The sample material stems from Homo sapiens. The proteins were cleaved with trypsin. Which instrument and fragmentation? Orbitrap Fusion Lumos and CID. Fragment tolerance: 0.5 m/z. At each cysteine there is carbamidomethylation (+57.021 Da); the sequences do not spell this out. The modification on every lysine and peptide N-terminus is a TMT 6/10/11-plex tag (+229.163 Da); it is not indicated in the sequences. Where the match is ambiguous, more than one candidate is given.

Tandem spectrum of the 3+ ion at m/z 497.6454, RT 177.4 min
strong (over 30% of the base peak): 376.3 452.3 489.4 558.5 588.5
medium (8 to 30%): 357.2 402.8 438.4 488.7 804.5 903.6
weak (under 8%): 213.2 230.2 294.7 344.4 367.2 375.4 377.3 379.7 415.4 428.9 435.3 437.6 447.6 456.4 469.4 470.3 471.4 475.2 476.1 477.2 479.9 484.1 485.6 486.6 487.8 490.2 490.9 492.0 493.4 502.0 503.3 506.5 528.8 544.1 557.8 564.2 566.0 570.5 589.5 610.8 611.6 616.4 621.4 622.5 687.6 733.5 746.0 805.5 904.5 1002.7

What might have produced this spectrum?
MVLCAVVLK - 99%

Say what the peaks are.
344.4 [y4^2+]; 367.2 [b4^2+]; 376.3 [y1]; 377.3 [y1 iso1]; 402.8 [b5^2+]; 452.3 [b6^2+]; 471.4 [y2-18]; 489.4 [y2]; 502.0 [b7^2+]; 558.5 [b8^2+]; 566.0 [y8^2+]; 570.5 [y3-18]; 588.5 [y3]; 589.5 [y3 iso1]; 687.6 [y4]; 733.5 [b4]; 804.5 [b5]; 805.5 [b5 iso1]; 903.6 [b6]; 904.5 [b6 iso1]; 1002.7 [b7]

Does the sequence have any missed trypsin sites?
None.

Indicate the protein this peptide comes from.
3'-5' RNA helicase YTHDC2 (YTHDC2, Q9H6S0), residues 844 to 852.

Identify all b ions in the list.
b4, b5, b6, b7 and b8.

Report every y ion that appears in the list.
y1, y2, y3, y4 and y8.